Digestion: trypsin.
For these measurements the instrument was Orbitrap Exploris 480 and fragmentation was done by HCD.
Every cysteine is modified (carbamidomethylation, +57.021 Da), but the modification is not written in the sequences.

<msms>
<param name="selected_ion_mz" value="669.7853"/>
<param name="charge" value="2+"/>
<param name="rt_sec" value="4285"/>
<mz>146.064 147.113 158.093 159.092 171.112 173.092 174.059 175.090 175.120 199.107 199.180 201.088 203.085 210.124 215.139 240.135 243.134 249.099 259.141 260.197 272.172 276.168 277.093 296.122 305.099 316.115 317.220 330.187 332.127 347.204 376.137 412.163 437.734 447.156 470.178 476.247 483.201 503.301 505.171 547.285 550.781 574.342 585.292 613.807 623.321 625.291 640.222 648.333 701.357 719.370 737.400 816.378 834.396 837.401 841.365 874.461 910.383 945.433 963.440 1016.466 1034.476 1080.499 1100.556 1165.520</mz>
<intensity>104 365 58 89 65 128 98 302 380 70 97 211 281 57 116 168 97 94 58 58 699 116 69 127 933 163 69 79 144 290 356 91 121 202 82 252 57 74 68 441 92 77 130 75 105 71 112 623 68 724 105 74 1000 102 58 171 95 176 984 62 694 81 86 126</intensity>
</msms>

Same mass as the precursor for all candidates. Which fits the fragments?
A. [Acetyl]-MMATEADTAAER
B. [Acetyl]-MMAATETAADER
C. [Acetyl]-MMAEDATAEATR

Select C ([Acetyl]-MMAEDATAEATR). Match counts for b and y ions: 8 for A, 7 for B and 14 for C.

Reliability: 0.99
Peak annotations: a1 (146.064), y1-17 (158.093), AT internal (173.092), b1 (174.059), MA-28 internal (175.090), y1 (175.120), AE internal (201.088), MA internal (203.085), y2-17 (259.141), y2 (276.168), b2 (305.099), AED internal (316.115), MAE internal (332.127), y3 (347.204), b3 (376.137), MAED internal (447.156), y4 (476.247), y5 (547.285), y6 (648.333), y7-18 (701.357), y7 (719.370), y8 (834.396), y9-18 (945.433), y9 (963.440), y10-18 (1016.466), y10 (1034.476), y11 (1165.520)